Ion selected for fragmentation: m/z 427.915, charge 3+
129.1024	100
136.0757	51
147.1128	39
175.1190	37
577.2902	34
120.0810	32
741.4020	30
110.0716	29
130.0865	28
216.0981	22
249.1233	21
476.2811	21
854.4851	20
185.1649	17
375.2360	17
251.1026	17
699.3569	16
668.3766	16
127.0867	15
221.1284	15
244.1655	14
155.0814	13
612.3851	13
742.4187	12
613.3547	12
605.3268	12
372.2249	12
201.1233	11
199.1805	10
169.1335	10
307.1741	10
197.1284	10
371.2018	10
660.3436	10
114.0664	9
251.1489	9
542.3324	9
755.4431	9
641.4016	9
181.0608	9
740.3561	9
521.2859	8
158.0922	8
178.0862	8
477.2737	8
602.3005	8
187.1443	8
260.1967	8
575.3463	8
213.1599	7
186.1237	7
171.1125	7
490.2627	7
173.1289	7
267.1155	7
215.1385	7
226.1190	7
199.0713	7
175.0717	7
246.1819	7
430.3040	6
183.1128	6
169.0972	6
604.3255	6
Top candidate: SQVILGAHSITR (99%)
Calculated mass: 1280.7201 Da | Explained intensity: 22% | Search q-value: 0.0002 | From protein: Granzyme A (GZMA, P12544) | Order not shown by the fragments: S1-Q2, V3-I4, G6-A7, S9-T11
Peaks accounted for:
129.1024	100 (none)
136.0757	51 (none)
147.1128	39 (none)
175.1190	37 (y1)
577.2902	34 (none)
120.0810	32 (none)
741.4020	30 (y7)
110.0716	29 (H immonium)
130.0865	28 (none)
216.0981	22 (b2)
249.1233	21 (none)
476.2811	21 (y4)
854.4851	20 (y8)
185.1649	17 (none)
375.2360	17 (none)
251.1026	17 (none)
699.3569	16 (none)
668.3766	16 (none)
127.0867	15 (none)
221.1284	15 (none)
244.1655	14 (none)
155.0814	13 (none)
612.3851	13 (none)
742.4187	12 (none)
613.3547	12 (none)
605.3268	12 (none)
372.2249	12 (y3-NH3)
201.1233	11 (none)
199.1805	10 (none)
169.1335	10 (none)
307.1741	10 (y5++)
197.1284	10 (none)
371.2018	10 (y7++)
660.3436	10 (none)
114.0664	9 (none)
251.1489	9 (none)
542.3324	9 (none)
755.4431	9 (none)
641.4016	9 (none)
181.0608	9 (none)
740.3561	9 (none)
521.2859	8 (none)
158.0922	8 (y1-NH3)
178.0862	8 (none)
477.2737	8 (none)
602.3005	8 (none)
187.1443	8 (none)
260.1967	8 (none)
575.3463	8 (none)
213.1599	7 (none)
186.1237	7 (y3-H2O++)
171.1125	7 (none)
490.2627	7 (none)
173.1289	7 (none)
267.1155	7 (none)
215.1385	7 (none)
226.1190	7 (none)
199.0713	7 (b2-NH3)
175.0717	7 (none)
246.1819	7 (none)
430.3040	6 (none)
183.1128	6 (none)
169.0972	6 (none)
604.3255	6 (none)

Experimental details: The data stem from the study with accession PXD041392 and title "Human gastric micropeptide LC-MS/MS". The sample under study is from Homo sapiens. Conditions of this sample: extract: 3-10 kDa ultrafiltration fraction. The enzyme used for digestion was trypsin. Measured on Orbitrap Fusion Lumos (HCD).